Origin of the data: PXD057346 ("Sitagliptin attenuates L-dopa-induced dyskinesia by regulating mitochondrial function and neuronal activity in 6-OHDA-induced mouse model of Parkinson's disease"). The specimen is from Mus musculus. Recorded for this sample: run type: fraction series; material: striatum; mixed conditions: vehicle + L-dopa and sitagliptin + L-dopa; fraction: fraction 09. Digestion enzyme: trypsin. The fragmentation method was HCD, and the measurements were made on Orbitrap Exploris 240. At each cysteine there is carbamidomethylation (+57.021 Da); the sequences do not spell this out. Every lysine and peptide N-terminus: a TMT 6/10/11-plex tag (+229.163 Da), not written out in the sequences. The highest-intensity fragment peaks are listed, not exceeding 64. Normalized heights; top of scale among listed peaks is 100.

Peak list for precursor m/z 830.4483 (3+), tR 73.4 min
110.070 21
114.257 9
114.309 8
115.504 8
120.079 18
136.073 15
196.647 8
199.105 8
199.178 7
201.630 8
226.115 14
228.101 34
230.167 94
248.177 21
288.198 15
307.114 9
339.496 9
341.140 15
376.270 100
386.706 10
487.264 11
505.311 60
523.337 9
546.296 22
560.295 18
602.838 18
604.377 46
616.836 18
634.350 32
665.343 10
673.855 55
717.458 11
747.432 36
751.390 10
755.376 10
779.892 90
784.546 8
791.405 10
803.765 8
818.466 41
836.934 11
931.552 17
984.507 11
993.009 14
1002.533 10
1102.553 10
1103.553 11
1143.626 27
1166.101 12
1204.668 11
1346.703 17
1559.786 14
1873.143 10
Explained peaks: imm Y (136.073), cleaved tag (230.167), y1 (376.270), b4(2+) (386.706), b2 (487.264), y2 (505.311), b7(2+) (560.295), b8(2+) (616.836), y3 (634.350), b9-NH3(2+) (665.343), b9(2+) (673.855), y4 (747.432), b4-NH3 (755.376), b11(2+) (779.892), y5 (818.466), y6 (931.552), b15-NH3(2+) (984.507), b15(2+) (993.009), b7-NH3 (1102.553), b7-NH3 M+1 (1103.553), y8 (1143.626), b9 (1346.703)
Peptide: EQERLAYINPDLALEEK
Certainty: 99%
Modifications: only the fixed ones; Formula: C105[13C]8H183N25[15N]2O35; Theoretical neutral mass: 2488.3579 Da; Mass error: -14.0 ppm; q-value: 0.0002; From protein: Stress-induced-phosphoprotein 1 (Stip1, Q60864); Species: Mus musculus; Neutral mass: 2488.323 Da